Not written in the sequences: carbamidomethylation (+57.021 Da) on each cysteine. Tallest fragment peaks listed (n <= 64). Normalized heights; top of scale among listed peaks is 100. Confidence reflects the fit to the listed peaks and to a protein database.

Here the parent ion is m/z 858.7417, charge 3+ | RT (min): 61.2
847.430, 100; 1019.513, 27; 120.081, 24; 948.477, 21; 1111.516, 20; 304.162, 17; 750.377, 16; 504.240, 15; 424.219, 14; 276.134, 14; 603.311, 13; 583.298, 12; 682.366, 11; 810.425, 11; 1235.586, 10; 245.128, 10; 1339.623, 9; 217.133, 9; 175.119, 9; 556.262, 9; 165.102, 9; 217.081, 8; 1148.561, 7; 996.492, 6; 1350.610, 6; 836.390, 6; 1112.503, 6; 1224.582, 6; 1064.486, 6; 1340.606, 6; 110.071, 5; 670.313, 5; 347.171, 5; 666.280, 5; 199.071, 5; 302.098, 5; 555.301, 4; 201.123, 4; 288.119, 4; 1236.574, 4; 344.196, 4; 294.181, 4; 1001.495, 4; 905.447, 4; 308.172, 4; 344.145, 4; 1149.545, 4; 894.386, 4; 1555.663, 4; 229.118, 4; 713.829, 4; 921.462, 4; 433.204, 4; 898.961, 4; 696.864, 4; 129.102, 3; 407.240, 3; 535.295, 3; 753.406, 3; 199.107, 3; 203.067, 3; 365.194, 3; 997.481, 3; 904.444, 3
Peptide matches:
* FQAVHVQGEDLDSEATPFVAEER: 99%
PTMs: none
Monoisotopic mass: 2573.2034 Da
Explained intensity: 83%
Backbone bonds with an ion: 19 of 22
Protein match: WD repeat- and FYVE domain-containing protein 4 (WDFY4, Q6ZS81)
Precursor neutral mass: 2573.203 Da
Residues whose order the peaks leave open: F1-Q2, V4-H5, G8-E9
Assignments:
  175.119 y1
  304.162 y2
  433.204 y3
  504.240 y4
  603.311 y5
  750.377 y6
  847.430 y7
  424.219 y7^2
  948.477 y8
  1019.513 y9
  1148.561 y10
  1235.586 y11
  1350.610 y12
  276.134 b2
  347.171 b3
  583.298 b5
  682.366 b6
  810.425 b7
  996.492 b9
  1111.516 b10
  556.262 b10^2
  1339.623 b12
  670.313 b12^2
  713.829 b13^2
  1001.495 y9-H2O
  555.301 a5
  199.071 internal SE-H2O
  199.107 internal TP
  201.123 internal DL-CO
  203.067 internal DS
  217.081 internal SE
  217.133 internal PF-CO
  229.118 internal DL
  245.128 internal PF
  288.119 internal SEA
  302.098 internal GED
  308.172 internal AVH
  344.145 internal DLD
  344.196 internal PFV
  365.194 internal HVQ
  407.240 internal AVHV
  110.071 imm H
  120.081 imm F

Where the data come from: Origin (species): Homo sapiens. Conditions of this sample: clinical group: histologically normal; time: adult; material: B cells; extract: basic reversed-phase peptide fractionation; method: basic reversed-phase fractionation, LTQ Orbitrap Elite; fraction: 02. For these spectra the fragmentation method was HCD.